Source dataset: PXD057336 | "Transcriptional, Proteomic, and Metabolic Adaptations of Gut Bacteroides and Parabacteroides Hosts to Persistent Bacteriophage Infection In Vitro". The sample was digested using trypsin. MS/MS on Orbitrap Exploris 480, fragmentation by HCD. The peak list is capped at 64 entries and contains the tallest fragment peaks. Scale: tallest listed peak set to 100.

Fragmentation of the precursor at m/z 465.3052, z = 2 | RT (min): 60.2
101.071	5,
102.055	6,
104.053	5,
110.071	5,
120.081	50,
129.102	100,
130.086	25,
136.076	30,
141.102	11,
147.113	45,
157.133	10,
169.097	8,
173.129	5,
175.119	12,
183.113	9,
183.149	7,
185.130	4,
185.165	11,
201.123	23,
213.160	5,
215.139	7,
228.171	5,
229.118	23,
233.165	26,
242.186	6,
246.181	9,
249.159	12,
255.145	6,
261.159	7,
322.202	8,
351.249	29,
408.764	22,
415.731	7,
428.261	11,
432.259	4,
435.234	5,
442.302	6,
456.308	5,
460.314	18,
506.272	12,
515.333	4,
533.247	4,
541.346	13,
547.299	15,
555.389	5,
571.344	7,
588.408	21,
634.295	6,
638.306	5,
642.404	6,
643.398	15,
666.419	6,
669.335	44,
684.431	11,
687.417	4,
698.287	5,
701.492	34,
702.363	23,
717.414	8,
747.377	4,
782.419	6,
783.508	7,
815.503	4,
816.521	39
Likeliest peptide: LDLKTLVK
Certainty: confident, 99%
Mods: none
Chemical formula: C43H80N10O12
Calculated mass: 928.5957 Da
Intensity explained: 47%
Bonds covered: 7 of 7
Measured neutral mass: 928.596 Da
Termini: one end was not made by the enzyme
Peak assignments:
101.071	5 none,
102.055	6 none,
104.053	5 none,
110.071	5 none,
120.081	50 none,
129.102	100 y1-H2O,
130.086	25 y1-NH3,
136.076	30 none,
141.102	11 none,
147.113	45 y1,
157.133	10 none,
169.097	8 none,
173.129	5 none,
175.119	12 none,
183.113	9 none,
183.149	7 none,
185.130	4 none,
185.165	11 none,
201.123	23 a2,
213.160	5 none,
215.139	7 none,
228.171	5 y2-H2O,
229.118	23 b2,
233.165	26 none,
242.186	6 none,
246.181	9 y2,
249.159	12 none,
255.145	6 none,
261.159	7 none,
322.202	8 none,
351.249	29 y6(2+),
408.764	22 y7(2+),
415.731	7 none,
428.261	11 none,
432.259	4 none,
435.234	5 none,
442.302	6 y4-H2O,
456.308	5 none,
460.314	18 y4,
506.272	12 none,
515.333	4 none,
533.247	4 none,
541.346	13 none,
547.299	15 none,
555.389	5 none,
571.344	7 b5,
588.408	21 y5,
634.295	6 none,
638.306	5 none,
642.404	6 none,
643.398	15 none,
666.419	6 b6-H2O,
669.335	44 none,
684.431	11 b6,
687.417	4 none,
698.287	5 none,
701.492	34 y6,
702.363	23 none,
717.414	8 none,
747.377	4 none,
782.419	6 none,
783.508	7 none,
815.503	4 none,
816.521	39 y7